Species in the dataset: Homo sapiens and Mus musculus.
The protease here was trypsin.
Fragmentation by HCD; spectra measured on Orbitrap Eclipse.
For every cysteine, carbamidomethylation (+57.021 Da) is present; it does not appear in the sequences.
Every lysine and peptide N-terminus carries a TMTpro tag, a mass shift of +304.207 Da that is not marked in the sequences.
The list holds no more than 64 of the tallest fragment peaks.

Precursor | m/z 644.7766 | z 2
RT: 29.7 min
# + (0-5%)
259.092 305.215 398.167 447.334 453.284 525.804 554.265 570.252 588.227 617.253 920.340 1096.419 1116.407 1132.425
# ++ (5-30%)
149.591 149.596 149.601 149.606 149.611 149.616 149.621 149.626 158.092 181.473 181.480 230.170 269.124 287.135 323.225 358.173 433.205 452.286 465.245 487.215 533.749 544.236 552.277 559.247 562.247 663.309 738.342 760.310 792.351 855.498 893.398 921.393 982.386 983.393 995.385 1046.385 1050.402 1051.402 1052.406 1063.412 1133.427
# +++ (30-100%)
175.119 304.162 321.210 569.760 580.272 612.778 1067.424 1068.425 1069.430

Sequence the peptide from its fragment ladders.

Neutral mass 1287.539 Da (precursor m/z 644.7766, 2+).

y-ion ladder, read starting at the C-terminus, from H2O plus a proton (19.018):
y1 175.119: +156.101 = R
y2 304.162: +129.043 = E
y3 433.205: +129.043 = E
y4 562.247: +129.042 = E
How far from the last y ion to MH+? 726.30 = a gap that this step does not resolve

Starting from a proton (1.007), the b series reads from the N-terminus:
b1 465.245: +464.238 = C(+57.02) with the terminal +304.21
b2 580.272: +115.027 = D

Given the precursor mass, the b ion at 580.272 and the y ion at 562.247 break bonds that are 147.03 apart: M(+15.99)

Match: CDM[Oxidation]EEER, calculated mass 1287.540 Da.

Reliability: high
Matched peaks:
mz,ion
175.119,y1
304.162,y2
433.205,y3
562.247,y4
465.245,b1
580.272,b2
158.092,y1-17
287.135,y2-17
544.236,y4-18
760.310,y6-64
663.309,b3-64
792.351,b4-64
921.393,b5-64
1096.419,b6-18
552.277,a2
612.778,parent-64^2
305.215,cleaved tag